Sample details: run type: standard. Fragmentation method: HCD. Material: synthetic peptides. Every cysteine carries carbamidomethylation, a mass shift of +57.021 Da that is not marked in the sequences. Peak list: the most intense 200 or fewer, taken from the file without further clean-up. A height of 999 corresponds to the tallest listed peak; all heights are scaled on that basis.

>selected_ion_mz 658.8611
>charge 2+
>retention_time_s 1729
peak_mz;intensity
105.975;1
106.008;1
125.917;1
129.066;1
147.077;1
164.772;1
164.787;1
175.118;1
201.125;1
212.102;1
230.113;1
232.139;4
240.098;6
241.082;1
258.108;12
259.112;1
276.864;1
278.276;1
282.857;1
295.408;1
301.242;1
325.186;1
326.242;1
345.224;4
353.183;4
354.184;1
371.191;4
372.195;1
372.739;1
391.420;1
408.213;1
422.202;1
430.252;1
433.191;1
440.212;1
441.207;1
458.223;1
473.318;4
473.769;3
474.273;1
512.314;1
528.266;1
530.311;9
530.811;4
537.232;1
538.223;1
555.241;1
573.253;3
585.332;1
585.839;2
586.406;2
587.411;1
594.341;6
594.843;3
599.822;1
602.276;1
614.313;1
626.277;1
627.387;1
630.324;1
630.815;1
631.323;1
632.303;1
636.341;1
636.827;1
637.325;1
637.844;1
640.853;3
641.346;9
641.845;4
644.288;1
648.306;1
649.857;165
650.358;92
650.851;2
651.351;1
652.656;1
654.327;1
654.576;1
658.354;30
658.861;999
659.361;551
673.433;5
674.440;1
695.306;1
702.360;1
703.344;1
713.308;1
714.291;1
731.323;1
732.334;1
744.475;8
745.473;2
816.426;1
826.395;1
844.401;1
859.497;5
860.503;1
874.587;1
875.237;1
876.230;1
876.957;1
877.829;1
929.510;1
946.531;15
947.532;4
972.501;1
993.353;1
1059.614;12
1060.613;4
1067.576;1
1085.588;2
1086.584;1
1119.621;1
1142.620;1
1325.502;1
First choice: EQLSDASLKLGR
Probability correct: 99%
Modified residues: none | Elemental formula: C55H97N17O20 | Intensity explained: 96% | Measured neutral mass: 1315.708 Da
Matched peaks: {"658.861": "p^2", "659.361": "p^2+i", "649.857": "p-H2O^2", "650.358": "p-H2O^2+i", "946.531": "y9", "1059.614": "y10", "258.108": "b2", "530.311": "y10^2", "744.475": "y7", "594.341": "y11^2", "240.098": "b2-H2O", "673.433": "y6", "859.497": "y8", "353.183": "b3-H2O", "947.532": "y9+i", "232.139": "y2", "345.224": "y3", "371.191": "b3", "1060.613": "y10+i", "530.811": "y10^2+i", "473.318": "y4", "473.769": "y9^2", "594.843": "y11^2+i", "573.253": "b5", "586.406": "y5", "745.473": "y7+i", "1085.588": "b10", "626.277": "b6-H2O", "860.503": "y8+i", "241.082": "b2-NH3", "674.440": "y6+i", "555.241": "b5-H2O", "644.288": "b6", "440.212": "b4-H2O", "826.395": "b8-H2O", "458.223": "b4", "372.739": "y7^2", "1067.576": "b10-H2O", "1086.584": "b10+i", "474.273": "y9^2+i", "230.113": "a2", "175.118": "y1", "844.401": "b8", "259.112": "b2+i", "972.501": "b9", "731.323": "b7", "713.308": "b7-H2O", "585.332": "y11-H2O^2", "430.252": "y8^2", "354.184": "b3-H2O+i", "714.291": "b7-NH3", "372.195": "b3+i", "929.510": "y9-NH3", "587.411": "y5+i", "201.125": "int. LS"}